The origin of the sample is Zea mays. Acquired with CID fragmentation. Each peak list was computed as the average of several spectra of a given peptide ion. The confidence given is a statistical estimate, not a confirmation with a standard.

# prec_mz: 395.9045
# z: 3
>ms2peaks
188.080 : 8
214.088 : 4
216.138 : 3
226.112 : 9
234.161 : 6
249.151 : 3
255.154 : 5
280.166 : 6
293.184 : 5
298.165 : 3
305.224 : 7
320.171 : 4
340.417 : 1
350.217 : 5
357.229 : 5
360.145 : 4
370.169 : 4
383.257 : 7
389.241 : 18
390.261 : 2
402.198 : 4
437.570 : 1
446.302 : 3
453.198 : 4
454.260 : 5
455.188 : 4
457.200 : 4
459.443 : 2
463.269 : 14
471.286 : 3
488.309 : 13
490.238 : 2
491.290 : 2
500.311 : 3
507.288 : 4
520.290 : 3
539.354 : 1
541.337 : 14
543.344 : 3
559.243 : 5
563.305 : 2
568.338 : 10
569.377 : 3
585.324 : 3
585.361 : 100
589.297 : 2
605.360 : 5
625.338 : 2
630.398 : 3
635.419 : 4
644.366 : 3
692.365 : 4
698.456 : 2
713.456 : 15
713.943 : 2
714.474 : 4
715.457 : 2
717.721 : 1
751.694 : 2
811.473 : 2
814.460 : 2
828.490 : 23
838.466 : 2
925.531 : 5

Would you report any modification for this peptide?
Negative.

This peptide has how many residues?
A total of 10 residues.

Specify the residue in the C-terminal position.
Arginine, R.

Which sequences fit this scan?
{"IFPDKPVTIR": "almost certain"}

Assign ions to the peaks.
y3 +TIR 389.241
y4 +V 488.309
y5 +P 585.361
y5++ 293.184
y6 +K 713.456
y6++ 357.229
y7 +D 828.490
y8 +P 925.531
y8++ 463.269
y4-NH3 471.286
y5-NH3 568.338
y8-H2O++ 454.260
int(FPD) 360.145

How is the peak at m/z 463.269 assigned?
You are looking at y8++ at m/z 463.269, which corresponds to the last 8 residues (PDKPVTIR), charge 2+.

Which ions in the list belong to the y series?
y3, y4, y5, y6, y7 and y8.

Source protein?
Large ribosomal subunit protein uL16c (rpl16, P08528), residues 68 to 77.